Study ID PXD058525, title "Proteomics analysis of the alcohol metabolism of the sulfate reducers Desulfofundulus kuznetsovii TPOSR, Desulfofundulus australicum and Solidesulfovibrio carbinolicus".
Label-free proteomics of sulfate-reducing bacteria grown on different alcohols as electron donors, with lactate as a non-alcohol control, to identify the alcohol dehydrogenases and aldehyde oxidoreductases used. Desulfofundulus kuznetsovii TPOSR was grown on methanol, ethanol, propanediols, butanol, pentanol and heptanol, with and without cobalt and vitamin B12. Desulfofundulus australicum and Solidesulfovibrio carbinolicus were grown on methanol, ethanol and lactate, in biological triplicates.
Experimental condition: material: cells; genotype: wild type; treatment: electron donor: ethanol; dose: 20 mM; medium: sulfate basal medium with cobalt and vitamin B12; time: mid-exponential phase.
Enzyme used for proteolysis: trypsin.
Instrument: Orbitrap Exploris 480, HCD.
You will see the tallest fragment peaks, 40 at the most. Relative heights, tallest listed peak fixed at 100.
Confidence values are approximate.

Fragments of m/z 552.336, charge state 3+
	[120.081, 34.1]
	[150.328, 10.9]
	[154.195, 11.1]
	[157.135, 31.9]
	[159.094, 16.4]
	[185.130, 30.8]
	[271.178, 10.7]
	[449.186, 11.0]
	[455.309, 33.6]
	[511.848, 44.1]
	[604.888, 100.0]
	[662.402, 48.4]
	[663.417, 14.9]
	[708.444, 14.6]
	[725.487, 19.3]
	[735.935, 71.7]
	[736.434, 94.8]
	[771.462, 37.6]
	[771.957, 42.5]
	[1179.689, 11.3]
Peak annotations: 725.487: y6, 455.309: y8(2+) +AL, 511.848: y9(2+) +L, 604.888: y10(2+) +W, 662.402: y11(2+) +D, 735.935: y12(2+) +F, 771.462: y13(2+) +A, 185.130: b2 +LA, 708.444: y6-17, 157.135: a2, 449.186: int. FDW, 120.081: Imm-F, 159.094: Imm-W, 736.434: y12(2+) iso1, 771.957: y13(2+) iso1
Assignment: LAFDWLALPLALRR - 0.99
Modifications: none | Elemental formula: C80H127N21O17 | Monoisotopic mass: 1653.9719 Da | Intensity explained: 91% | Bonds covered: 7 of 13 | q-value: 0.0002 | Protein match: Glycosyltransferase family 1 protein (C3Y92_12110, A0A4V0YQY5) | Position in protein: 64-77 | Residues whose order the peaks leave open: A7-L8, P9-R14